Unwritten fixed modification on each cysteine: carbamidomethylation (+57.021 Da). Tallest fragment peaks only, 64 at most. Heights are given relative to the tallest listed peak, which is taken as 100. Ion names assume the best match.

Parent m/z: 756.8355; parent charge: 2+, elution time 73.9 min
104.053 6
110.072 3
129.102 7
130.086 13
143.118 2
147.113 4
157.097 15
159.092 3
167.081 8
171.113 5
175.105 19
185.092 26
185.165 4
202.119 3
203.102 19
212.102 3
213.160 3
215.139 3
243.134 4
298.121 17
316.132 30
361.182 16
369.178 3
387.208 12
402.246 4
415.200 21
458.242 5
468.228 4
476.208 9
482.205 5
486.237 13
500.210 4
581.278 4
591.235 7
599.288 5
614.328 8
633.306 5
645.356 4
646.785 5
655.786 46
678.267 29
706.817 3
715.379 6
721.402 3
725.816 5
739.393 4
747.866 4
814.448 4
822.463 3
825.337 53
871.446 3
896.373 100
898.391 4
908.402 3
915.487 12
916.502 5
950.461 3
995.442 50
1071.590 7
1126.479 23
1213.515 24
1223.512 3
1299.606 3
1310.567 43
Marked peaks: y3 at 361.182 | y4 at 476.208 | y5 at 591.235 | y6 at 678.267 | y7 at 825.337 | y8 at 896.373 | y9 at 995.442 | y10 at 1126.479 | y11 at 1213.515 | y12 at 1310.567 | y12^2+ at 655.786 | b2 at 203.102 | y12-H2O^2+ at 646.785 | b2-H2O at 185.092 | b4-H2O at 369.178 | b6-H2O at 599.288 | a2 at 175.105 | internal-VA-CO at 143.118 | internal-VA at 171.113 | internal-PSM-H2O at 298.121 | internal-PSM at 316.132 | internal-PSMV at 415.200 | internal-PSMVA at 486.237 | internal-PSMVAF at 633.306 | imm(M) at 104.053
Rank 1: TTPSMVAFSDDGER, probability 99%
Modified residues: none
Theoretical neutral mass: 1511.6562 Da
Precursor mass error: +0.1 ppm
Share of listed intensity explained: 75%
Cleavages seen: 10 of 13
Neutral mass: 1511.656 Da
Residues the ladder does not order: G12-R14

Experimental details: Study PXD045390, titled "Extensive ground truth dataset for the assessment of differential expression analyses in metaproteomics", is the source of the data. Proteolytic enzyme: trypsin. Fragmentation was carried out by HCD, with Orbitrap Exploris 480 as the instrument.